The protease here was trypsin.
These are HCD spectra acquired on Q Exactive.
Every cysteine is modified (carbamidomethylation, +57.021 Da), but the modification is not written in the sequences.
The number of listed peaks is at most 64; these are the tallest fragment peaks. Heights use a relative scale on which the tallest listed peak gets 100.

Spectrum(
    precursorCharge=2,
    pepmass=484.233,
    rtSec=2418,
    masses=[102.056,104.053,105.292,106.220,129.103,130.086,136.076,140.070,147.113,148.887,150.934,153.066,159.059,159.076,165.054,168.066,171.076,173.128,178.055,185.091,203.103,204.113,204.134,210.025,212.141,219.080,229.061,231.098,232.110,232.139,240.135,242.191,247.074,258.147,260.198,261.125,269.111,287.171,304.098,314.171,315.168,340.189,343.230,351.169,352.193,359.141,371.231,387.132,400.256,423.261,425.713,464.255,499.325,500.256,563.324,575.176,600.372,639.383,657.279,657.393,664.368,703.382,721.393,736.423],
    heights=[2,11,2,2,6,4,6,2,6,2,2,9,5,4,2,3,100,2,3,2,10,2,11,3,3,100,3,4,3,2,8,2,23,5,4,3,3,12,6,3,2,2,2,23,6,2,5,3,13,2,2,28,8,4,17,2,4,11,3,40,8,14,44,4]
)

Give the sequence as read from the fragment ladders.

The 2+ precursor ion, m/z 484.233, has neutral mass 966.451 Da.

y series, C-terminal residue first, counted from water plus a proton (19.018):
y1 147.113: +128.095 = K
y2 204.134: +57.021 = G
y3 351.169: +147.035 = M(+15.99)
y4 464.255: +113.086 = L/I
y5 563.324: +99.069 = V
y6 664.368: +101.044 = T
y7 721.393: +57.025 = G
Last y ion to MH+: 246.07 = a gap consistent with D + M

b ladder, read from the N-terminal end, beginning with a proton (1.007):
b2 247.074: +246.067 = a gap consistent with D + M
b3 304.098: +57.024 = G

The steps fix (246.067 Da)GTVLM[+15.9949]GK, where a mass stands for residues that they leave open. L stands for leucine or isoleucine, which have the same mass.

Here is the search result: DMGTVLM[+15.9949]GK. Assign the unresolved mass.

246.067: DM, 246.067 by calculation
Its calculated mass is 966.451 Da, and the precursor gives 966.451.

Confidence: near certain, 99%
Ion assignments: 147.113 -> y1, 204.134 -> y2, 351.169 -> y3, 464.255 -> y4, 563.324 -> y5, 664.368 -> y6, 721.393 -> y7, 247.074 -> b2, 304.098 -> b3, 129.103 -> y1-H2O, 130.086 -> y1-NH3, 287.171 -> y3-CH4SO, 400.256 -> y4-CH4SO, 499.325 -> y5-CH4SO, 600.372 -> y6-CH4SO, 657.393 -> y7-CH4SO, 703.382 -> y7-H2O, 352.193 -> y7-H2O²⁺, 229.061 -> b2-H2O, 387.132 -> b4-H2O, 219.080 -> a2, 159.076 -> internal-GT, 240.135 -> internal-GTV-H2O, 258.147 -> internal-GTV, 261.125 -> internal-LM[+15.9949], 371.231 -> internal-GTVL, 104.053 -> M immonium